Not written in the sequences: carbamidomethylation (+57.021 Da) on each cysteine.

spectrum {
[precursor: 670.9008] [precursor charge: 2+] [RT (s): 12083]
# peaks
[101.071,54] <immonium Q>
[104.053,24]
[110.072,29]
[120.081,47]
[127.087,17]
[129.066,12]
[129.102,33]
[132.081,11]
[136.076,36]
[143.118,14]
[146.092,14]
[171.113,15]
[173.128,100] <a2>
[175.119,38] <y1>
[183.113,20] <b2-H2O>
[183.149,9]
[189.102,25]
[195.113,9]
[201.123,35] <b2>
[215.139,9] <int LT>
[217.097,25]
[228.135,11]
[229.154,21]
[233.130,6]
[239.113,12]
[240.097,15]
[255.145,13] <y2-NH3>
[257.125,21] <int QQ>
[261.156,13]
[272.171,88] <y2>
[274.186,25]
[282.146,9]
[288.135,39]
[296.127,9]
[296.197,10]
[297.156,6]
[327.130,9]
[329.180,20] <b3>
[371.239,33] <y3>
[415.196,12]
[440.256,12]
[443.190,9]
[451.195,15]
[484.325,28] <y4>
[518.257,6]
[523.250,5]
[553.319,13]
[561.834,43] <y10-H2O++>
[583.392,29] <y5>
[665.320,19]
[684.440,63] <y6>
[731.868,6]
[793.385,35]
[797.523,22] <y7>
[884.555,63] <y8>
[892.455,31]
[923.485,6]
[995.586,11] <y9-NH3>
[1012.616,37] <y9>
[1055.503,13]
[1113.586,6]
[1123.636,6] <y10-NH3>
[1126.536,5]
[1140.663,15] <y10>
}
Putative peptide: SIQQSLTVLVPR, probability 99%
Mods: none
Monoisotopic mass: 1339.7823 Da
Error: +3.5 ppm
Bond coverage: 10 of 11
Protein's organism: Homo sapiens
Precursor neutral mass: 1339.787 Da

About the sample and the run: Sample: Homo sapiens. Sample details: strain: LoVo. Fragmentation mode: HCD.